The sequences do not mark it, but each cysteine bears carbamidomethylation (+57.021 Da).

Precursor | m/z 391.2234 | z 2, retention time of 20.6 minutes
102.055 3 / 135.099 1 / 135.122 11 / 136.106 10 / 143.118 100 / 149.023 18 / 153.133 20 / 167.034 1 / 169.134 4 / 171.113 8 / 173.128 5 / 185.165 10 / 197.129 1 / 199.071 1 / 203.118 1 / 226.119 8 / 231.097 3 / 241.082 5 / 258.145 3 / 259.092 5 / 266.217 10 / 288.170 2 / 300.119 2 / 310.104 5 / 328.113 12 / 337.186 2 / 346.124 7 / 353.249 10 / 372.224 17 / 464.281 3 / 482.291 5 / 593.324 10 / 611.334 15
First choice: GIEESLK[Label:13C(6)]
Estimated confidence: confident
Elemental formula: C27[13C]6H58N8O13
Monoisotopic mass: 780.4325 Da
Precursor mass error: -0.3 ppm
Bonds covered: 5 of 6
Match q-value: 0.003
From protein: Hydroxyacyl-coenzyme A dehydrogenase, mitochondrial (Hadh, Q61425)
Residues: 69-75
Taxon: Mus musculus
Stretches of unproven order: G1-I2
Peak annotations:
a2+: 143.118
y1+: 153.133
y5+: 611.334
int EES-H2O: 328.113
y1-H2O+: 135.122
y1-NH3+: 136.106
y3+: 353.249
y5-H2O+: 593.324
y2+: 266.217
b2+: 171.113
int EES: 346.124
int EE-H2O: 241.082
int EE: 259.092
y4+: 482.291
int EE-CO: 231.097
imm E: 102.055
y4-H2O+: 464.281

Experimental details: The sample derives from Mus musculus. Sample conditions: treatment: germ-free. The enzyme used for digestion was trypsin. Ion dissociation was performed by HCD.